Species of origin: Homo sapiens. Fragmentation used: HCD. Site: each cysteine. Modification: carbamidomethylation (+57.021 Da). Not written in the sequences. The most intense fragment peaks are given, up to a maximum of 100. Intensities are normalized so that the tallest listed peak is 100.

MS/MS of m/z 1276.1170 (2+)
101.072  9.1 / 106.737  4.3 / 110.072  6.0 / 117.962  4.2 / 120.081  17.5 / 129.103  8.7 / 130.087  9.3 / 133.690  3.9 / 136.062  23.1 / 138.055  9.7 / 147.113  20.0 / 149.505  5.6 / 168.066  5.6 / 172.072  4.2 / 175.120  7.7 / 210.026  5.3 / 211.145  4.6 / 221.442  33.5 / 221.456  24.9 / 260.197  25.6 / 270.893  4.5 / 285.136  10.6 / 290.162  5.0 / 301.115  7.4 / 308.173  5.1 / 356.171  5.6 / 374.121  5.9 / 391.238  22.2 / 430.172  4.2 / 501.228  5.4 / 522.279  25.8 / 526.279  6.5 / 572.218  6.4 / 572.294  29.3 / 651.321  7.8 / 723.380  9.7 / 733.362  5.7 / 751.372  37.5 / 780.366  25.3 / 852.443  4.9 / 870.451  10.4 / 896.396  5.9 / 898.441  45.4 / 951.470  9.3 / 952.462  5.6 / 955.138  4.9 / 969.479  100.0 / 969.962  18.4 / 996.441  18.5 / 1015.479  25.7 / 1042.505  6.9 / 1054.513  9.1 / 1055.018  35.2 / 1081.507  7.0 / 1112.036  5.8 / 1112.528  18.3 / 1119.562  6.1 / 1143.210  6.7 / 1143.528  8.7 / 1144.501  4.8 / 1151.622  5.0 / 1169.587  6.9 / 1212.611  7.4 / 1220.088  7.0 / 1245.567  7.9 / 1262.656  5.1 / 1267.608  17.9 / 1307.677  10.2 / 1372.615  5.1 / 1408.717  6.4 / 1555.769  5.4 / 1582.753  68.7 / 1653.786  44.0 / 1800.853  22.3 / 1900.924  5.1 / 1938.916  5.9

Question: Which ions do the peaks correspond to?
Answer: 147.113 is y1+ +K, 260.197 is y2+ +I, 391.238 is y3+ +M, 522.279 is y4+ +M, 651.321 is y5+ +E, 780.366 is y6+ +E, 996.441 is y8+ +TD, 1372.615 is y11+ +QTF, 1582.753 is y13+ +PL, 1653.786 is y14+ +A, 1800.853 is y15+ +F, 1054.513 is y18++ +GIH, 1112.036 is y19++ +N(deam), 501.228 is b5+, 751.372 is b7+ +IH, 898.441 is b8+ +F, 969.479 is b9+ +A, 1307.677 is b12+ +PLQ, 1408.717 is b13+ +T, 1900.924 is b17+, 1015.479 is b18++ +E, 129.103 is y1-H2O+, 130.087 is y1-NH3+, 733.362 is b7-H2O+, 951.470 is b9-H2O+, 952.462 is b9-NH3+, 723.380 is a7+, 870.451 is a8+, 1267.608 is p-NH3++, 211.145 is internal-PL, 285.136 is internal-HF, 308.173 is internal-GIH, 356.171 is internal-HFA, 374.121 is internal-DEE, 101.072 is Q immonium, 110.072 is H immonium, 120.081 is F immonium

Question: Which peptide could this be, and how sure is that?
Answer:
#1 ITNN(deam)GIHFAPLQTFTDEEMMIK	strong, 95%